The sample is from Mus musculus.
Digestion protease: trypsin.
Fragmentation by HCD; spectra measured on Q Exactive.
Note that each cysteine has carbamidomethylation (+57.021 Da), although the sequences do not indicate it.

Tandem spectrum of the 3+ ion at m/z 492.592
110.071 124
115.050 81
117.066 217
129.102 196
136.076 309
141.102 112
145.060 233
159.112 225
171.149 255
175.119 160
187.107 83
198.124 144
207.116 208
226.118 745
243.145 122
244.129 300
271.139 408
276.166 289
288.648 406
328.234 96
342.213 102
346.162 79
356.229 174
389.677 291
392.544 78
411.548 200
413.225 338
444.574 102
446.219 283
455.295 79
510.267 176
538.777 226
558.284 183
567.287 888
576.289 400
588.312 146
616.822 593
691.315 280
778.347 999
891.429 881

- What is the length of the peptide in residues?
  Peptide length = 12 residues.

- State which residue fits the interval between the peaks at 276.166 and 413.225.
  The interval measures 137.059 and matches histidine (H), residue mass 137.059.

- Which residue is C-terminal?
  R (arginine).

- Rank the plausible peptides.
  GSVVK(+114.04)LSDYHTR (0.99)

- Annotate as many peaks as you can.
  H immonium at 110.071, a_2+ at 117.066, Y immonium at 136.076, b_2+ at 145.060, internal SV-CO at 159.112, y_1+ at 175.119, internal SV at 187.107, y_3++ at 207.116, b_3-H2O+ at 226.118, b_3+ at 244.129, y_2+ at 276.166, y_4++ at 288.648, internal K(+114.04)L-CO at 328.234, internal VK(+114.04) at 342.213, y_5++ at 346.162, internal K(+114.04)L at 356.229, y_6++ at 389.677, y_9+++ at 411.548, y_3+ at 413.225, y_10+++ at 444.574, y_7++ at 446.219, internal VK(+114.04)L at 455.295, internal K(+114.04)LSD at 558.284, y_8++ at 567.287, y_4+ at 576.289, y_9++ at 616.822, y_5+ at 691.315, y_6+ at 778.347, y_7+ at 891.429